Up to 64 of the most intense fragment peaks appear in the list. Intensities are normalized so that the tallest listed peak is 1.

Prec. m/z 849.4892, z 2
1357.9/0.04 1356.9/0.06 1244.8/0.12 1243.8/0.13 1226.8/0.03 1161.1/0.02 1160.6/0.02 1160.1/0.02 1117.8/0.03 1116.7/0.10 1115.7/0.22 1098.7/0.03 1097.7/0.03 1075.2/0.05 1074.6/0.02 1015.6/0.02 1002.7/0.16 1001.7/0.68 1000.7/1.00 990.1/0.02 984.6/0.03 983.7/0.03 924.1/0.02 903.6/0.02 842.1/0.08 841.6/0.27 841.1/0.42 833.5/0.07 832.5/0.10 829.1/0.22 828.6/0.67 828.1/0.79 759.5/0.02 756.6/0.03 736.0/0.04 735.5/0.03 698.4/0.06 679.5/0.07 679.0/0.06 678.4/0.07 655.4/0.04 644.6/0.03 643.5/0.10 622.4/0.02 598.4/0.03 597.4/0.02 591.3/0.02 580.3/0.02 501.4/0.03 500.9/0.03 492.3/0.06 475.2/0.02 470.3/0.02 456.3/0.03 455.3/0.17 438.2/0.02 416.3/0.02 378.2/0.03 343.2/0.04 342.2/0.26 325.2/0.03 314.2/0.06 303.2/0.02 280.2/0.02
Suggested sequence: (carb)-GQILQDPFLNLLRK (85%); or something else (15%)
Elemental formula: C77H128N22O21 | Precursor mass error: +0.8 ppm | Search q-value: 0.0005 | Precursor neutral mass: 1696.964 Da | Order not shown by the fragments: G1-Q2, N10-L11, R13-K14
Ions assigned: 303.2 y2; 314.2 a3; 325.2 b3-17; 342.2 b3; 416.3 y3; 438.2 b4-17; 455.3 b4; 456.3 b4 13C; 500.9 y8^2; 622.4 y10^2; 643.5 y5; 644.6 y5 13C; 679.0 y11^2; 698.4 b6; 735.5 y12^2; 756.6 y6; 903.6 y7; 983.7 y8-17; 1000.7 y8; 1001.7 y8 13C; 1097.7 y9-18; 1115.7 y9; 1116.7 y9 13C; 1226.8 y10-17; 1243.8 y10; 1244.8 y10 13C; 1356.9 y11; 1357.9 y11 13C

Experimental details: Species of origin: Acidithiobacillus caldus. Experimental condition: material: planktonic cells. Proteins were digested with trypsin. Tandem mass spectra were obtained on LTQ Orbitrap Elite. Fragments were measured at unit resolution, so match them within 0.5 m/z.